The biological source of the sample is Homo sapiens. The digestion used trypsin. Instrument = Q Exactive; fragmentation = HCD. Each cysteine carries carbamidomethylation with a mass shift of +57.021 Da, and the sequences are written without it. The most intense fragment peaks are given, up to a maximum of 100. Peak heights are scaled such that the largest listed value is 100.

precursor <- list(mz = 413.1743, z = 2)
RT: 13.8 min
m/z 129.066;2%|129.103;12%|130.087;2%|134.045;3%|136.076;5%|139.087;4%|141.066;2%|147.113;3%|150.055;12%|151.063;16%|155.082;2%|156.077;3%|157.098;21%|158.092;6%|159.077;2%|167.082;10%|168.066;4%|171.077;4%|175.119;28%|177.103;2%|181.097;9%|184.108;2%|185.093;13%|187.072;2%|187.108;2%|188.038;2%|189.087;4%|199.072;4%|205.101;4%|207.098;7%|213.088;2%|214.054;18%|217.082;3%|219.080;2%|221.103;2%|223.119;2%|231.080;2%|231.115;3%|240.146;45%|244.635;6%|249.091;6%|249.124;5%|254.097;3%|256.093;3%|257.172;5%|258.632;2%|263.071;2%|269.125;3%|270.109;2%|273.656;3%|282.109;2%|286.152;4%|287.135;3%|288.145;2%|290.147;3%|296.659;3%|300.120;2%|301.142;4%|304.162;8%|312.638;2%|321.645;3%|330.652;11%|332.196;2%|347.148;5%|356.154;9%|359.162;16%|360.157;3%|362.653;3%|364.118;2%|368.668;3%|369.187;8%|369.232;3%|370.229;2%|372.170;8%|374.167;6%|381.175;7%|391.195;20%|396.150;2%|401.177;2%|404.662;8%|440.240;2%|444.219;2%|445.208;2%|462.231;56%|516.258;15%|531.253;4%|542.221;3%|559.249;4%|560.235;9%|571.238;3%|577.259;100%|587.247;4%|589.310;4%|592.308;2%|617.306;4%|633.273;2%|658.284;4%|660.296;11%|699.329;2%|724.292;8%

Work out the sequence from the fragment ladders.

With a charge of 2+, the precursor at m/z 413.1743 amounts to 824.334 Da as a neutral molecule.

Here is the y series, read from the C-terminus and starting from water plus a proton (19.018):
y1 175.119: +156.101 = R
y2 304.162: +129.043 = E
y3 391.195: +87.033 = S
y4 462.231: +71.036 = A
y5 577.259: +115.028 = D
y6 724.292: +147.033 = M(+15.99)
Beyond the last y ion, up to the whole peptide (MH+): 101.05 = T

b ions, from the N-terminus, starting at a proton (1.007):
b2 249.091: +248.084 = perhaps M(+15.99) + T (order unknown)
b3 364.118: +115.027 = D

Assigned peptide TM[Oxidation]DASER, theoretical mass 824.333 Da.

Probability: 0.99
Ions assigned: y5 577.259, y4 462.231, y1 175.119, y3 391.195, b2-CH4SO 185.093, y6-CH4SO 660.296, y6-CH4SO++ 330.652, y5-NH3 560.235, y6 724.292, parent-NH3++ 404.662, y2 304.162, parent-CH4SO++ 381.175, b2 249.091, y1-NH3 158.092, y3-NH3 374.167, y5-H2O 559.249, y2-H2O 286.152, y2-NH3 287.135, y6++ 362.653, b3-CH4SO 300.120, b3 364.118, y4-NH3 445.208, y4-H2O 444.219, b2-H2O 231.080